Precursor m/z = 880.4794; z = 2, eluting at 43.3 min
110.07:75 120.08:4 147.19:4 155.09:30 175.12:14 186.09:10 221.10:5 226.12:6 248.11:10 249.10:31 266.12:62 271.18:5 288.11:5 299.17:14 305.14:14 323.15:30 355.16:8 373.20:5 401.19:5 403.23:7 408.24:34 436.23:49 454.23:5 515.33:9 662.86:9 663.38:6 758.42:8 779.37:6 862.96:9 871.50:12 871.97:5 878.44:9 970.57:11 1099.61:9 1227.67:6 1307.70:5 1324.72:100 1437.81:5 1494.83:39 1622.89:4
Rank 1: HQGLPQEVLNENLLR
Match probability: 99%
PTMs: none; Bonds covered: 11 of 14
Annotated peaks: 1324.72 y11, 110.07 imm H, 266.12 b2, 436.23 b4, 1494.83 y13, 408.24 a4, 249.10 b2-NH3, 323.15 b3, 299.17 internal QGL, 175.12 y1, 305.14 b3-H2O, 871.50 y7, 970.57 y8, 248.11 b2-H2O, 186.09 internal QG, 1099.61 y9, 515.33 y4, 662.86 y11 2+, 758.42 y6, 355.16 internal PQE, 226.12 internal PQ, 1227.67 y10, 271.18 y2-NH3, 1437.81 y12, 1307.70 y11-NH3, 871.97 prec-NH3 2+, 454.23 internal PQEV, 1622.89 y14

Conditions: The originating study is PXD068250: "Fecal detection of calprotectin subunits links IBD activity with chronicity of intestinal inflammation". This one is from Homo sapiens. The digest was prepared with trypsin. Fragmentation was carried out by HCD, with Orbitrap Eclipse as the instrument.